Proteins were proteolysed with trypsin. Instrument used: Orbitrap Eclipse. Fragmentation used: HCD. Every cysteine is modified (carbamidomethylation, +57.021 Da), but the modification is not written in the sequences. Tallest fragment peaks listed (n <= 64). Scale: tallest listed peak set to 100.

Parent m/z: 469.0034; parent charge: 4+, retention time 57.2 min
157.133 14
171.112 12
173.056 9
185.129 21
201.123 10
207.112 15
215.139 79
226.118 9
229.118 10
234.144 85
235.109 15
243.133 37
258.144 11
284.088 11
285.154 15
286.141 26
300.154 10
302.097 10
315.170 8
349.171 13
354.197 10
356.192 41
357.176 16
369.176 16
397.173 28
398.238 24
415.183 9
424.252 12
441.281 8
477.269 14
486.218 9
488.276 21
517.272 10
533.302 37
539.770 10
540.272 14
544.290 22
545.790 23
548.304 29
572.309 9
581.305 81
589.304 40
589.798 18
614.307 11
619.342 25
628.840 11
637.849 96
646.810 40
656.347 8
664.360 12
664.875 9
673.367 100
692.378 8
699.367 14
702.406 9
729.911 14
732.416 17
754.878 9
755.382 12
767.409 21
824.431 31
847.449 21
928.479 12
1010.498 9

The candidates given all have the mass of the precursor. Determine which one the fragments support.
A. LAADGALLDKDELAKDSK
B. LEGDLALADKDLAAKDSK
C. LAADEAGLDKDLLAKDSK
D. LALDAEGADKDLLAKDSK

B, namely LEGDLALADKDLAAKDSK.

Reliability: very high, 99%
Peak assignments: 234.144 is y2; 349.171 is y3; 477.269 is y4; 548.304 is y5; 619.342 is y6; 732.416 is y7; 847.449 is y8; 488.276 is y9++; 545.790 is y10++; 581.305 is y11++; 637.849 is y12++; 673.367 is y13++; 729.911 is y14++; 544.290 is y16+++; 243.133 is b2; 300.154 is b3; 415.183 is b4; 572.309 is y11-H2O++; 628.840 is y12-H2O++; 664.360 is y13-H2O++; 397.173 is b4-H2O; 215.139 is a2; 157.133 is internal LA-CO; 173.056 is internal GD; 185.129 is internal LA; 201.123 is internal DL-CO; 229.118 is internal DL; 284.088 is internal EGD-H2O; 286.141 is internal GDL; 302.097 is internal EGD; 357.176 is internal GDLA